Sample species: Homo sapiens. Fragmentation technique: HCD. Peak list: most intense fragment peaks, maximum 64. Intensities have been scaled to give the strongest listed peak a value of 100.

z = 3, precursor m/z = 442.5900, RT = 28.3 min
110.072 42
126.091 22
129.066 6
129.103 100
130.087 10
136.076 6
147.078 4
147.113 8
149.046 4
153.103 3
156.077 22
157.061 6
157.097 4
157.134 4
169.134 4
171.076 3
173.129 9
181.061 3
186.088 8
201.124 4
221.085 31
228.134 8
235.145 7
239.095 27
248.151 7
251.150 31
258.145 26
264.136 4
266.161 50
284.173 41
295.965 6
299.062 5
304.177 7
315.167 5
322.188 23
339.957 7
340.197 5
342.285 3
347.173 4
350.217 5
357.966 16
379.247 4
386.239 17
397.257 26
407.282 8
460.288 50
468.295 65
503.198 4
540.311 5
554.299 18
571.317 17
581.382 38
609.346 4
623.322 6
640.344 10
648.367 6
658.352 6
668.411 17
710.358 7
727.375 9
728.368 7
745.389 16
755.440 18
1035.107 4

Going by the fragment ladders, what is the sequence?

The precursor ion at m/z 442.5900 carries charge 3+, so its neutral mass is 1324.748 Da.

y-ion ladder, read starting at the C-terminus, from H2O plus a proton (19.018):
y1 147.113: +128.095 = K
y2 284.173: +137.060 = H
y3 397.257: +113.084 = L/I
y4 468.295: +71.038 = A
y5 581.382: +113.087 = L/I
y6 668.411: +87.029 = S
y7 755.440: +87.029 = S
Interval from the last y ion to the full peptide (MH+): 570.32 = residues left unassigned

We read the b series from the N-terminus, starting from a proton (1.007):
b2 258.145: +257.138 = possibly E + K, or R + T
b3 386.239: +128.094 = K
b5 571.317: +185.078 = possibly A + N, or G + Q
b6 658.352: +87.035 = S
b7 745.389: +87.037 = S

What the steps support is [257.138]K[185.078]SSLALHK; they leave the rest open. L = Leu or Ile.

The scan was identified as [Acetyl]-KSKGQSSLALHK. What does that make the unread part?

The gap of 257.138 is [Acetyl]-KS, calculated 257.138.
The gap of 185.078 is GQ, calculated 185.080.
The peptide's calculated mass is 1324.746 Da.

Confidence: confident
Assignments: 110.072 imm(H); 129.103 y1-H2O; 130.087 y1-NH3; 147.113 y1; 173.129 SL-CO internal; 186.088 GQ internal; 201.124 SL internal; 251.150 LH internal; 258.145 b2; 266.161 y2-H2O; 284.173 y2; 322.188 ALH internal; 379.247 y3-H2O; 386.239 b3; 397.257 y3; 468.295 y4; 554.299 b5-NH3; 571.317 b5; 581.382 y5; 640.344 b6-H2O; 658.352 b6; 668.411 y6; 727.375 b7-H2O; 728.368 b7-NH3; 745.389 b7; 755.440 y7